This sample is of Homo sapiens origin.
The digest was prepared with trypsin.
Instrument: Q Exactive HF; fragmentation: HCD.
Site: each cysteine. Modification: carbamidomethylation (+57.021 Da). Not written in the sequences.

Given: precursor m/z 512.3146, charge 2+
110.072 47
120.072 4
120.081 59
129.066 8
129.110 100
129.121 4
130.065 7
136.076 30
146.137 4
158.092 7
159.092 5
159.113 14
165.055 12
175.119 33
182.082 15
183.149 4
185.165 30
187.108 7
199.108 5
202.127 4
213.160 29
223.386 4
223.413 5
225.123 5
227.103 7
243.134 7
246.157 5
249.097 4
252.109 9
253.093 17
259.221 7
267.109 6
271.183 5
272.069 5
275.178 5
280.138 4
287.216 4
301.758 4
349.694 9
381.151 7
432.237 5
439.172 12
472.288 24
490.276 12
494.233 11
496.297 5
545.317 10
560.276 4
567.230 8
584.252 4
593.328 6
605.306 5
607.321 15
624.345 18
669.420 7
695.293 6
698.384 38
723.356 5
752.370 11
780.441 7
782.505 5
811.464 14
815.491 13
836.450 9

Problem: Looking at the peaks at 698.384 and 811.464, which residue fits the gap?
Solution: Gap of 113.080 observed, consistent with residue mass 113.084 for leucine or isoleucine (L/I).

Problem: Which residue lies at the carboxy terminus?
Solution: It is arginine (R).

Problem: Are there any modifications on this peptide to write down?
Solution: Nope.

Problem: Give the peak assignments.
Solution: 175.119 (y1 +R), 472.288 (y4 +PSI), 698.384 (y6 +PE), 349.694 (y6(2+)), 811.464 (y7 +L), 213.160 (b2 +IV), 158.092 (y1-NH3), 185.165 (a2)

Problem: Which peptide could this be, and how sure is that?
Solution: {"IVLPEPSIR": "98%"}